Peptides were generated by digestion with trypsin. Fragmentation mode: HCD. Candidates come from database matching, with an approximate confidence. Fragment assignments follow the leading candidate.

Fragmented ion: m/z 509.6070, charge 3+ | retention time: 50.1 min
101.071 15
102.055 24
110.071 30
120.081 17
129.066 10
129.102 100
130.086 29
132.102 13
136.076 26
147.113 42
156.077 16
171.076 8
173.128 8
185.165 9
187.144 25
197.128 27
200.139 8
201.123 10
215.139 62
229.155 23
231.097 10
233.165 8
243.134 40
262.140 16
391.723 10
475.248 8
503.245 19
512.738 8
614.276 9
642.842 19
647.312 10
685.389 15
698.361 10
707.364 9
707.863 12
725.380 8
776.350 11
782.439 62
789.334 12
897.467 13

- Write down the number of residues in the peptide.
  Length: 14 residues.

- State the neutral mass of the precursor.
  1525.799 Da, found by subtracting 1.00728 from the m/z and multiplying the difference by 3.

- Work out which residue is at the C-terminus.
  Lysine (K)

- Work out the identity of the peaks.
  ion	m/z
y1 +K	147.11
y2 +D	262.14
y4 +NV	475.25
y6 +PL	685.39
y7 +P	782.44
y7^2+	391.72
y8 +D	897.47
y12^2+	642.84
y13^2+ +E	707.36
b2 +IE	243.13
y1-H2O	129.10
y1-NH3	130.09
y13-H2O^2+	698.36
a2	215.14
int AK	200.14
int ET	231.10
immonium E	102.06
y13^2+ M+1	707.86

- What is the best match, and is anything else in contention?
  IETSAKDPPLNVDK
How sure: 0.99

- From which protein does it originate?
  Ras-related protein M-Ras (MRAS, O14807), residues 153 to 166.

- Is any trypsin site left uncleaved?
  1, on the C-terminal side of K6.

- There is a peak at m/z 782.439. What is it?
  The peak at m/z 782.439 is y7: the last 7 residues (PPLNVDK), charge 1+.